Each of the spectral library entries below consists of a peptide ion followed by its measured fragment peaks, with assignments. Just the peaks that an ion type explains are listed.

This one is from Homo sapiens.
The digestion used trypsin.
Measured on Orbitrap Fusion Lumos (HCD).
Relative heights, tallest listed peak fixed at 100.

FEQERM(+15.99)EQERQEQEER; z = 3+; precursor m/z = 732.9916
158.093	1	y(1)-NH3
175.119	6	y(1)
249.123	3	a(2)
277.118	2	b(2)
304.162	10	y(2)
487.736	2	y(7)++
561.262	1	y(4)
616.286	3	y(9)++
640.953	2	y(14)+++
711.658	100	precursor-CH4SO+++
726.986	3	precursor-H2O+++
818.362	1	y(6)
818.858	2	b(12)++
947.405	6	b(14)++
1011.929	3	b(15)++
Confidence in the match: 0.99